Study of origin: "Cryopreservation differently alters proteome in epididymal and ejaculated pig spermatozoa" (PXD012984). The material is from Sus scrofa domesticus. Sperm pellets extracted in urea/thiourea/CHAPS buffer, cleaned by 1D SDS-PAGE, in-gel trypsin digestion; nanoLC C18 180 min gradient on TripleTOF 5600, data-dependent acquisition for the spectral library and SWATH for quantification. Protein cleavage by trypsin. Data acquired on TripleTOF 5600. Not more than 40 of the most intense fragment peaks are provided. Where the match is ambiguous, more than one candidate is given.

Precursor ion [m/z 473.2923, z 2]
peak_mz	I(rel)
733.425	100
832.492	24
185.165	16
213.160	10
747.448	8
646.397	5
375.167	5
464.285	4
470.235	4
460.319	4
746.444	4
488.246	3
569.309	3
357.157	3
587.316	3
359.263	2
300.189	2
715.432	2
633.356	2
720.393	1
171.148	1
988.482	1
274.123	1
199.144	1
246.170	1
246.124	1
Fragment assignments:
359.263: y3
460.319: y4
646.397: y5
733.425: y6
832.492: y7
213.160: b2
300.189: b3
587.316: b5
569.309: b5-H2O
185.165: a2
464.285: p-H2O++
357.157: SWT-H2O internal
375.167: SWT internal
Match: IVSWTLVK
Certainty: very high
Also possible: none in contention
Formula: C46H76N10O11; Precursor error: +0.6 ppm; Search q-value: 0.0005